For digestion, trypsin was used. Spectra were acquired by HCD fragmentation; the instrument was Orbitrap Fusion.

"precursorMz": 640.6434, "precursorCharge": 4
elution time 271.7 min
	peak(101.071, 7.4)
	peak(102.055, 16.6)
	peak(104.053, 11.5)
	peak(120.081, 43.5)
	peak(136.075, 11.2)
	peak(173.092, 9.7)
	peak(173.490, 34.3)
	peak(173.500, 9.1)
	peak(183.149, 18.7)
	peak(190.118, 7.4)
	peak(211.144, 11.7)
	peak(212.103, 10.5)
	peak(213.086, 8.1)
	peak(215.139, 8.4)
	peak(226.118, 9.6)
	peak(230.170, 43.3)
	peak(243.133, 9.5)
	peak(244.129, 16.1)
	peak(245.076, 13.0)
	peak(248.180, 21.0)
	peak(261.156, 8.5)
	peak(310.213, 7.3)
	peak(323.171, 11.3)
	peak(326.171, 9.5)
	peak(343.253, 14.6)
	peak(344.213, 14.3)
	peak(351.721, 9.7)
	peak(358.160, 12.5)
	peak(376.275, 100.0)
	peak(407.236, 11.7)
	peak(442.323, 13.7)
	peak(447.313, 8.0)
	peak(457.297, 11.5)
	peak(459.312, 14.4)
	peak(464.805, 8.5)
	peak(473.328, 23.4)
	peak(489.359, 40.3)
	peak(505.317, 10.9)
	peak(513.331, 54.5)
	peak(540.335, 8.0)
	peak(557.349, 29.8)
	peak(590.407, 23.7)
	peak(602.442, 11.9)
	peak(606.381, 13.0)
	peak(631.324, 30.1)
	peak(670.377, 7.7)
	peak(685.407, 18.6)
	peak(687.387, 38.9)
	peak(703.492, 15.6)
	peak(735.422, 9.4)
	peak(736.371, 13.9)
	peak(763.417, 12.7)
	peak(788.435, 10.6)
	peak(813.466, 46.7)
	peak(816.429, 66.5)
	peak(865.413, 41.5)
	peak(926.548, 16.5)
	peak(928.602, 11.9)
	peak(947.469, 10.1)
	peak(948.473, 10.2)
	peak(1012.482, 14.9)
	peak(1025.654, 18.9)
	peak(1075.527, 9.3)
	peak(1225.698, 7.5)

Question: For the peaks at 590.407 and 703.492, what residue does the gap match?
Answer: Taking the difference yields 113.085, in agreement with leucine or isoleucine (L/I), residue mass 113.084.

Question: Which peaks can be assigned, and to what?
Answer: y1 +K[+229.1629] 376.275; y2 +I 489.359; y3 +T 590.407; y4 +L 703.492; y6 +PQ 928.602; y6(2+) 464.805; y7 +P 1025.654; y7(2+) 513.331; b1 +[+229.1629]-L 343.253; b2 +V 442.323; b3 +N[+0.9840] 557.349; b4 +Q 685.407; b5 +Q 813.466; b6 +L 926.548; b9 +LAD 1225.698; int. PLV 310.213; int. PPQ 323.171; int. DPL 326.171; Q immonium 101.071; intact tag 230.170

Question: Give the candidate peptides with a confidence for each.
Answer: [+229.1629]-LVN[+0.9840]QQLLADPLVPPQLTIK[+229.1629], 98%

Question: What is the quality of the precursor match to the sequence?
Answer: With a calculated m/z of 640.6436, the error comes to -0.3 ppm.

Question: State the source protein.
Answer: NADH-ubiquinone oxidoreductase 75 kDa subunit, mitochondrial (NDUFS1, A0A8D1AAL8), residues 696 to 714 (shared; other genes: 3).